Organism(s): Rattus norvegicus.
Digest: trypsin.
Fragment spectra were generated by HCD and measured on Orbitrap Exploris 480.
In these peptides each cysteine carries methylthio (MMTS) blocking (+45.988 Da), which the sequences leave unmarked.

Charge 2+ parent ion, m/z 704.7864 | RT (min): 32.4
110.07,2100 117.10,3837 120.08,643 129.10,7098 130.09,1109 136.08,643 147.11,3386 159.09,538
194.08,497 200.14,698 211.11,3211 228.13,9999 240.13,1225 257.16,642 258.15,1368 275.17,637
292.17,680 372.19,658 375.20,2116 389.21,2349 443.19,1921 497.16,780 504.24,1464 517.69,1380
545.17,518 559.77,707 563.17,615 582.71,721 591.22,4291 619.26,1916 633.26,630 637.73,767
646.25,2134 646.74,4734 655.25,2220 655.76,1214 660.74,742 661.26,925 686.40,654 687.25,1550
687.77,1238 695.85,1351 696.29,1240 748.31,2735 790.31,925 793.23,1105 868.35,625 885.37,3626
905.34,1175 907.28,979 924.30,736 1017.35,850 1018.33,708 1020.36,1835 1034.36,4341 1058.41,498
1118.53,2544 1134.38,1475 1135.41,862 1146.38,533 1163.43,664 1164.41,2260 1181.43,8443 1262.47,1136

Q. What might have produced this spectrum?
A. VQFCHEDDNQK, very high

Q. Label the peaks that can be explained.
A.
* 147.11 = y1
* 275.17 = y2
* 389.21 = y3
* 504.24 = y4
* 619.26 = y5
* 748.31 = y6
* 885.37 = y7
* 443.19 = y7 2+
* 1034.36 = y8
* 517.69 = y8 2+
* 1181.43 = y9
* 591.22 = y9 2+
* 655.25 = y10 2+
* 228.13 = b2
* 375.20 = b3
* 661.26 = b5
* 790.31 = b6
* 905.34 = b7
* 1020.36 = b8
* 1134.38 = b9
* 129.10 = y1-H2O
* 130.09 = y1-NH3
* 257.16 = y2-H2O
* 258.15 = y2-NH3
* 372.19 = y3-NH3
* 868.35 = y7-NH3
* 1017.35 = y8-NH3
* 1163.43 = y9-H2O
* 1164.41 = y9-NH3
* 582.71 = y9-NH3 2+
* 646.25 = y10-H2O 2+
* 646.74 = y10-NH3 2+
* 211.11 = b2-NH3
* 200.14 = a2
* 633.26 = a5
* 497.16 = int HEDD
* 563.17 = int FCHE
* 110.07 = imm. H
* 120.08 = imm. F

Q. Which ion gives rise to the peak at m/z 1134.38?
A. The signal at m/z 1134.38 is annotated b9: the first 9 residues (VQFCHEDDN), charge 1+.

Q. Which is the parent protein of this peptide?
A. Desmocollin 2 (Dsc2, D3ZJR7), residues 839 to 849.